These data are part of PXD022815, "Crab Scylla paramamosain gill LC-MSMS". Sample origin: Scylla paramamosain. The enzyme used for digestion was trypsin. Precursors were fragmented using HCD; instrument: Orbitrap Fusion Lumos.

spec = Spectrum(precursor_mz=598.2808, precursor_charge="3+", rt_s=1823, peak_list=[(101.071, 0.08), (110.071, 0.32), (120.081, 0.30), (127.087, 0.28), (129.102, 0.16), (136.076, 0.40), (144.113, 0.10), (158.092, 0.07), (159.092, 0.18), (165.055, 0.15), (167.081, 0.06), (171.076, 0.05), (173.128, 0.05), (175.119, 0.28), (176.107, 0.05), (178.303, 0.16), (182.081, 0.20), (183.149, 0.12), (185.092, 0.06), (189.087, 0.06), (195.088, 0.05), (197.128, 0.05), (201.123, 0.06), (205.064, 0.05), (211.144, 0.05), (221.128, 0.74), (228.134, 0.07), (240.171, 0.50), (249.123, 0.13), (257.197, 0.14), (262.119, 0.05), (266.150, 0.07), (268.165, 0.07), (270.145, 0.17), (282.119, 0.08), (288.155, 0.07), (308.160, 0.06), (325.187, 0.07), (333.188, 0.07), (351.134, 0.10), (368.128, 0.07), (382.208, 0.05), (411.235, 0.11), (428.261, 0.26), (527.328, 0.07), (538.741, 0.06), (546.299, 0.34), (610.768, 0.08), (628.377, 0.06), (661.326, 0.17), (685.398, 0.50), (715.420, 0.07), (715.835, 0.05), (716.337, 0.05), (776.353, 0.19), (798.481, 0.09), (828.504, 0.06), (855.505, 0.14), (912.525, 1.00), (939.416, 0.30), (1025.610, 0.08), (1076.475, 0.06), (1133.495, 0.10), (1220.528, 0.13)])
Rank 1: TFNPLSGHYDDGGVSAR
Est. probability: 99%
Chemical formula: C77H113N23O27
Bonds covered: 11 of 16
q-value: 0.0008
Neutral mass: 1791.821 Da
Termini: one end was not made by the enzyme
Order not shown by the fragments: T1-F2, P4-L5, G12-V14, S15-A16
Ion assignments:
y1	175.119
y3	333.188
y6	546.299
y7	661.326
y8	776.353
y9	939.416
y10	1076.475
y10++	538.741
y11	1133.495
y12	1220.528
y12++	610.768
y14++	715.835
b2	249.123
y1-NH3	158.092
a2	221.128
int. SGH	282.119
int. NPL	325.187
imm. H	110.071
imm. F	120.081
imm. Y	136.076
y14++ M+1	716.337